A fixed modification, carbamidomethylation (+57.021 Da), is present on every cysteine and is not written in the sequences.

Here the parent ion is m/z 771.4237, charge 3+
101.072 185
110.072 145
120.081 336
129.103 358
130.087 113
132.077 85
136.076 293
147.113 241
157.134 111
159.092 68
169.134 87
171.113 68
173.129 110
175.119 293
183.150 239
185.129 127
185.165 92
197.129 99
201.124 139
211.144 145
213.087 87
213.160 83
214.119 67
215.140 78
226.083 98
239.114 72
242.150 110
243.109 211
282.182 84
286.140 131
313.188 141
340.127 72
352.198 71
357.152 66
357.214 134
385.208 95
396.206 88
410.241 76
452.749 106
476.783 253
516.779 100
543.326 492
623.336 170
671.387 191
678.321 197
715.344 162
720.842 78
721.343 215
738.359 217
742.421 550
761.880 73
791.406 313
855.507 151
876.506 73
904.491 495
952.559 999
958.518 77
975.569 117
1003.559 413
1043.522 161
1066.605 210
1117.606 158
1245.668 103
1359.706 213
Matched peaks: y1 = 175.119, y5 = 543.326, y6 = 671.387, y7 = 742.421, y8 = 855.507, y9 = 952.559, y9 2+ = 476.783, y10 = 1066.605, b5 = 678.321, b6 = 791.406, b6 2+ = 396.206, b7 = 904.491, b7 2+ = 452.749, b8 = 1003.559, b9 = 1117.606, b10 = 1245.668, b10 2+ = 623.336, b11 = 1359.706, a8 = 975.569, internal IA-CO = 157.134, internal PI-CO = 183.150, internal IA = 185.129, internal LV-CO = 185.165, internal PI = 211.144, internal LV = 213.160, internal VN = 214.119, internal NQ = 243.109, internal PIA = 282.182, internal IAQ = 313.188, internal NQN = 357.152, internal PIAQ = 410.241, imm Q = 101.072, imm Y = 136.076
Possible peptides:
  RTYQELLVNQNPIAQPLASR isolated at M+1 (0.90)
Modified residues: none
Elemental formula: C101H167N31O31
Explained intensity: 65%
From protein: H/ACA ribonucleoprotein complex subunit 2 (NHP2, Q9NX24)
Species: Homo sapiens
Order not fixed by the main ion series: R1-E5, P16-S19

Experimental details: Sample organism: Homo sapiens. Sample conditions: material: bladder tissue; method: LC-MS/MS, Q Exactive HF. Peptides were fragmented with HCD.